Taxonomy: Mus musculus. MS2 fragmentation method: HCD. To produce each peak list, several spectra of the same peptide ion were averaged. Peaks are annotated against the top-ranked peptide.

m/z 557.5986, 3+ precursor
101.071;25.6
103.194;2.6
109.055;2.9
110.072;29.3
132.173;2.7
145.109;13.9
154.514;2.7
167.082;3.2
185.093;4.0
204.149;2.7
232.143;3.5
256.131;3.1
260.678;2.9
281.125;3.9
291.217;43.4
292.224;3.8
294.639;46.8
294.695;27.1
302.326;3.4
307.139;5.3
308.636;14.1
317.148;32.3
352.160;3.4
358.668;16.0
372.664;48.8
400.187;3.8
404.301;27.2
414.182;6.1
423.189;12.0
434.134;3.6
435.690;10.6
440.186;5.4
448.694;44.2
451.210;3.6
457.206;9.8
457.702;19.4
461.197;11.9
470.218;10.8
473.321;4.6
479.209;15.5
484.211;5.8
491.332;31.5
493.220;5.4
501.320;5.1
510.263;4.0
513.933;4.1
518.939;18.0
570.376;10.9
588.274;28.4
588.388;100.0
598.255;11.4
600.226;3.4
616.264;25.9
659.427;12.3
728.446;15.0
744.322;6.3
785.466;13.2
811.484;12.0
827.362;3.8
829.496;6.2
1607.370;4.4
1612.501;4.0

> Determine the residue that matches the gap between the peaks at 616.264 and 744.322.
Here the gap is 128.058, a match for glutamine (Q) with its residue mass of 128.059.

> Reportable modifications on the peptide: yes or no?
Yes, modified as follows: an iTRAQ 4-plex tag on the N-terminus, carbamidomethylation on C2, phosphorylation on S7 and an iTRAQ 4-plex tag on K12.

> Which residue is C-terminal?
K (lysine).

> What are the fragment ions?
291.217 is y1 +K(itraq4), 404.301 is y2 +L, 491.332 is y3 +S, 588.388 is y4 +P, 294.695 is y4^2, 659.427 is y5 +A, 232.143 is b1 +(itraq4)-S, 479.209 is b3 +C(cam)S, 616.264 is b4 +H, 308.636 is b4^2, 744.322 is b5 +Q, 372.664 is b5^2, 423.189 is b6^2 +T, 473.321 is y3-H2O, 570.376 is y4-H2O, 728.446 is y6-H3PO4, 829.496 is y7-H3PO4, 588.274 is y9-NH3^2, 461.197 is b3-H2O, 598.255 is b4-H2O, 827.362 is b6-H2O, 414.182 is b6-H2O^2, 457.702 is b7-H3PO4^2, 493.220 is b8-H3PO4^2, 204.149 is a1, 451.210 is a3, 167.082 is int PS-H2O, 185.093 is int PS, 256.131 is int APS, 101.071 is Q immonium, 110.072 is H immonium, 145.109 is cleaved tag, 292.224 is y1 13C

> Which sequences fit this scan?
(itraq4)-SC(cam)SHQTS(ph)APSLK(itraq4)
Match confidence: fairly confident

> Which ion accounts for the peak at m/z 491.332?
m/z 491.332 is identified as y3, representing the last 3 residues (SLK), charge 1+.